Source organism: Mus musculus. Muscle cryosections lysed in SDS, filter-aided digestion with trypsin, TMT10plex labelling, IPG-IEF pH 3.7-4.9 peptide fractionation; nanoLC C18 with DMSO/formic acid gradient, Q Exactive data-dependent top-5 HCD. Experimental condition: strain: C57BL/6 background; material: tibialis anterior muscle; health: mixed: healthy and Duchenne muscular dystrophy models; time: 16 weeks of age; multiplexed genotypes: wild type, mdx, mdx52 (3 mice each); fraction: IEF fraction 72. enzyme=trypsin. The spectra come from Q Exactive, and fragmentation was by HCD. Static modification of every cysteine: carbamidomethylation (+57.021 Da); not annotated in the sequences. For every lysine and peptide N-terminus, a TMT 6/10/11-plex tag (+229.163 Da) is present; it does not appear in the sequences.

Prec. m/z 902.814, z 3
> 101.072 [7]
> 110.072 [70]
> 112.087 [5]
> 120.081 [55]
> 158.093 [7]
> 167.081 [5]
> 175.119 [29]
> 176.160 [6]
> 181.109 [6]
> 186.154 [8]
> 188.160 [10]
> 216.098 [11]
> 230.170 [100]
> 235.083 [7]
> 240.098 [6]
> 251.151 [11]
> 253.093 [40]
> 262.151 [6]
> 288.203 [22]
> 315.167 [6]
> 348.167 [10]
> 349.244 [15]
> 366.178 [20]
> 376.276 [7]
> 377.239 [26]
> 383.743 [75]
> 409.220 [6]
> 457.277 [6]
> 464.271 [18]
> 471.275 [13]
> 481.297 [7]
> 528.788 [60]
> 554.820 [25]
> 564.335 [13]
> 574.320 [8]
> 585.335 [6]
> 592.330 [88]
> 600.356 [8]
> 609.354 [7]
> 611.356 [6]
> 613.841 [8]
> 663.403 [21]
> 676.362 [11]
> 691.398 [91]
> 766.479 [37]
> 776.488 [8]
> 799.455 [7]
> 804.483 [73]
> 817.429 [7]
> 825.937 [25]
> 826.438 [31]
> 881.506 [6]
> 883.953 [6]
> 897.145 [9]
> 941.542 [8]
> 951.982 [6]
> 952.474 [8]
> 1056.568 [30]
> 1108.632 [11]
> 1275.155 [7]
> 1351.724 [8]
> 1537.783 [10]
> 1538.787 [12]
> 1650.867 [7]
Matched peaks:
| m/z | ion |
|---|---|
| 175.12 | y1 +R |
| 262.15 | y2 +S |
| 409.22 | y3 +F |
| 766.48 | y4 +K |
| 383.74 | y4^2 |
| 881.51 | y5 +D |
| 1108.63 | y8 +GGI |
| 554.82 | y8^2 |
| 1351.72 | y10 +NE |
| 676.36 | y10^2 |
| 1537.78 | y12 +GE |
| 1650.87 | y13 +I |
| 825.94 | y13^2 |
| 951.98 | y15^2 +HD |
| 377.24 | b1 +F |
| 464.27 | b2 +S |
| 592.33 | b3 +Q |
| 691.40 | b4 +V |
| 804.48 | b5 +L |
| 941.54 | b6 +H |
| 471.28 | b6^2 |
| 1056.57 | b7 +D |
| 528.79 | b7^2 |
| 585.34 | b8^2 +I |
| 613.84 | b9^2 +G |
| 158.09 | y1-NH3 |
| 817.43 | y13-NH3^2 |
| 574.32 | b3-H2O |
| 349.24 | a1 |
| 564.34 | a3 |
| 663.40 | a4 |
| 776.49 | a5 |
| 897.15 | precursor-NH3^3 |
| 216.10 | internal SQ |
| 251.15 | internal LH |
| 253.09 | internal HD |
| 315.17 | internal SQV |
| 366.18 | internal LHD |
| 101.07 | imm. Q |
| 110.07 | imm. H |
| 112.09 | imm. R-NH3 |
| 120.08 | imm. F |
| 230.17 | cleaved tag |
| 826.44 | y13^2 13C |
| 1538.79 | y12 13C |
Match: FSQVLHDIGENEGGIDKFSR
P(correct): 0.99
Modified residues: only the fixed ones
Monoisotopic mass: 2705.4179 Da
Measured neutral mass: 2705.420 Da